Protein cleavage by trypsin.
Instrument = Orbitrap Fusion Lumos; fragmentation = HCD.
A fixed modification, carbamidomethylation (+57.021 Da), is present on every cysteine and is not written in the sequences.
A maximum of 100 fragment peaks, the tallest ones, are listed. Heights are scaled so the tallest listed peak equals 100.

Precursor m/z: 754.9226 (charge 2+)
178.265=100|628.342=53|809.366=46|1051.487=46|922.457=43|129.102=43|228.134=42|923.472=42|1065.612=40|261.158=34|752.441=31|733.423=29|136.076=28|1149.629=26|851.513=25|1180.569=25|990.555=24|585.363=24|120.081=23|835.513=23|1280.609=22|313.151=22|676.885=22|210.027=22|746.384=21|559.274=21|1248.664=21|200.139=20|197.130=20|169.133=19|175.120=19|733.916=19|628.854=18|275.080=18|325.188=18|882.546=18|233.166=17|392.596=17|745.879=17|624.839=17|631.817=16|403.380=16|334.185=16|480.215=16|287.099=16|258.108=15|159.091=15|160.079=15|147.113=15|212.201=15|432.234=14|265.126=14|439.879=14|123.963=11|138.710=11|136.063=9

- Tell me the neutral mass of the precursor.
  First m/z − 1.00728, then × 2: 1507.831 Da.

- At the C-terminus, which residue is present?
  Lysine (K).

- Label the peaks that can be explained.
  a1 at 129.102, y10 at 1065.612, y2 at 261.158, y7 at 752.441, b11 at 1149.629, y8 at 851.513, b3-H2O at 313.151, y13++ at 676.885, b5 at 559.274, y1 at 147.113

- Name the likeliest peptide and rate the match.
  [Carbamyl]-LSSLDVVHAALVNK, probability 0.85 / something unlisted, probability 0.15

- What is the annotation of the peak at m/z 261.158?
  m/z 261.158 is assigned as y2, that is, the last 2 residues (NK), charge 1+.

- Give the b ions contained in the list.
  b5 and b11.

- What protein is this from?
  Glycine N-acyltransferase (Glyat, Q91XE0), residues 170 to 183.

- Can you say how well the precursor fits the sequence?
  The computed m/z is 754.9252; the error is therefore -3.4 ppm.